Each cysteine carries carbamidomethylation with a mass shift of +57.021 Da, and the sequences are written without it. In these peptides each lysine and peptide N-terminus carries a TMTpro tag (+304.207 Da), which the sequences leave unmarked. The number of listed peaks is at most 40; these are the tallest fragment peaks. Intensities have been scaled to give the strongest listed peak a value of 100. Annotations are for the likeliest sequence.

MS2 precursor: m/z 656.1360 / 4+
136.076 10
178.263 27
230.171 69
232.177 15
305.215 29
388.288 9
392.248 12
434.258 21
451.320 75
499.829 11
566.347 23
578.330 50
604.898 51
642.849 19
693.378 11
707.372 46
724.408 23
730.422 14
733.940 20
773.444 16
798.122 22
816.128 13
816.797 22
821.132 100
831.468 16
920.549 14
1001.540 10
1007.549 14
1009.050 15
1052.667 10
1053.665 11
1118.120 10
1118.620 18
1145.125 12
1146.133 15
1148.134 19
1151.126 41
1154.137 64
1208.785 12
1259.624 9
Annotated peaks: 451.320 y1, 604.898 y5²⁺, 578.330 b5²⁺, 707.372 b7²⁺, 305.215 tag ion, 566.347 y2, 724.408 b11³⁺, 434.258 b1, 733.940 y7²⁺, 642.849 b6²⁺, 1208.785 y5, 499.829 y3²⁺
Rank 1: ESSKDEEPLKDK, probability 99%
Modified residues: only the fixed ones
Calculated mass: 2620.5066 Da
Error: +3.2 ppm
Bonds covered: 7 of 11
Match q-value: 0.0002
Protein's organism: Mus musculus
Neutral mass: 2620.515 Da
Residues the ladder does not order: S2-D5, P8-L9

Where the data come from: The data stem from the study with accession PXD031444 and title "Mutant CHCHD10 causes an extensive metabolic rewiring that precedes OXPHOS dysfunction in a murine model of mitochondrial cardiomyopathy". Sample: Mus musculus. The sample: material: heart. Digestion was done with trypsin. Acquired on Orbitrap Fusion Lumos with HCD.